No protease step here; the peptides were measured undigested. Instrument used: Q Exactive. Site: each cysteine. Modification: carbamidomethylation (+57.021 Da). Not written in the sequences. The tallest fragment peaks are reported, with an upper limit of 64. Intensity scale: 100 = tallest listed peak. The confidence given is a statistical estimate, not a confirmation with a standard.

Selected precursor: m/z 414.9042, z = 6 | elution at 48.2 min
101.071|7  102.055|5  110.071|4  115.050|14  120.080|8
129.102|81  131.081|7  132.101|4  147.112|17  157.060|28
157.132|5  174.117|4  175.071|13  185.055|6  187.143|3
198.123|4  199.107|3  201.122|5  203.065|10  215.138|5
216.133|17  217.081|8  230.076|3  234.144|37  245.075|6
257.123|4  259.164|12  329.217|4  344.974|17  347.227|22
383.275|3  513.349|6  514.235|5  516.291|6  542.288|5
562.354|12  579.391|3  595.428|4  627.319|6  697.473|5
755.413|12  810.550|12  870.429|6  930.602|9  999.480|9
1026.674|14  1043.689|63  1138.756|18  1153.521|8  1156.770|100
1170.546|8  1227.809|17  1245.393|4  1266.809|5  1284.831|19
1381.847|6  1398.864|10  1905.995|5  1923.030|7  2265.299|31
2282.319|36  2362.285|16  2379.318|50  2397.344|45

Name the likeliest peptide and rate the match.
1. SDNQRLKDENGALIRVISKLSK - confident, 99%

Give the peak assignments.
| m/z | ion |
|---|---|
| 147.112 | y1 |
| 234.144 | y2 |
| 347.227 | y3 |
| 174.117 | y3^2+ |
| 562.354 | y5 |
| 930.602 | y8 |
| 1043.689 | y9 |
| 1156.770 | y10 |
| 1227.809 | y11 |
| 1284.831 | y12 |
| 1398.864 | y13 |
| 2282.319 | y20 |
| 2397.344 | y21 |
| 203.065 | b2 |
| 1923.030 | b17 |
| 129.102 | y1-H2O |
| 216.133 | y2-H2O |
| 329.217 | y3-H2O |
| 1138.756 | y10-H2O |
| 1266.809 | y12-H2O |
| 1381.847 | y13-NH3 |
| 2265.299 | y20-NH3 |
| 2379.318 | y21-H2O |
| 185.055 | b2-H2O |
| 1905.995 | b17-NH3 |
| 175.071 | a2 |
| 201.122 | int. IS |
| 217.081 | int. DE-CO |
| 230.076 | int. DN |
| 245.075 | int. DE |
| 383.275 | int. LIR |
| 514.235 | int. DNQR |
| 101.071 | immonium Q |
| 102.055 | immonium E |